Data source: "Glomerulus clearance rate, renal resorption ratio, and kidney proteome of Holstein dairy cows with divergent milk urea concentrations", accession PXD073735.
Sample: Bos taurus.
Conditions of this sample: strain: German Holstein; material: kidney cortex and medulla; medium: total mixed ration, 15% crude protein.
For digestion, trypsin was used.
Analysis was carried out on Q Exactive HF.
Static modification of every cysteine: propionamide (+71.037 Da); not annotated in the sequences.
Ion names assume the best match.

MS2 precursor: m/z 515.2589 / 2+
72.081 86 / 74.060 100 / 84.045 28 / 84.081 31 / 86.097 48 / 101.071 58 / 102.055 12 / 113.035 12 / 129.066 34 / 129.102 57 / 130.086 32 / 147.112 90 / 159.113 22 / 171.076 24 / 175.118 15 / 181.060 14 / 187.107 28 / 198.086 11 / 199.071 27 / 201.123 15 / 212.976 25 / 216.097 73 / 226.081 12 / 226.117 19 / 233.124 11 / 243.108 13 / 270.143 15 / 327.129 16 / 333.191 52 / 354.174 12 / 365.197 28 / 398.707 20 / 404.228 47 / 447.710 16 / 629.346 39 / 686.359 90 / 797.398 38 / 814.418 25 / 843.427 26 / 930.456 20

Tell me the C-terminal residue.
Lysine (K)

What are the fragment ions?
m/z 74.060: a1
m/z 147.112: y1
m/z 686.359: y6
m/z 216.097: b2
m/z 101.071: Q immonium
m/z 129.102: y1-H2O
m/z 333.191: y2
m/z 404.228: y3
m/z 797.398: y7-NH3
m/z 130.086: y1-NH3
m/z 84.081: K-NH3 immonium
m/z 84.045: Q-NH3 immonium
m/z 199.071: b2-NH3
m/z 814.418: y7
m/z 226.117: internal PQ
m/z 327.129: b3-NH3
m/z 243.108: internal NQ
m/z 354.174: internal GPQA
m/z 198.086: b2-H2O

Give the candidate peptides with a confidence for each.
TNQGPQAWK (confidence 99%)

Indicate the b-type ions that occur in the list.
b2.

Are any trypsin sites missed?
No missed sites.

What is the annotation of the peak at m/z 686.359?
The signal at m/z 686.359 corresponds to y6, namely the last 6 residues (GPQAWK), charge 1+.

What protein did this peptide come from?
Solute carrier family 15 member 2 (SLC15A2, A0AAA9RUG7), residues 589 to 597.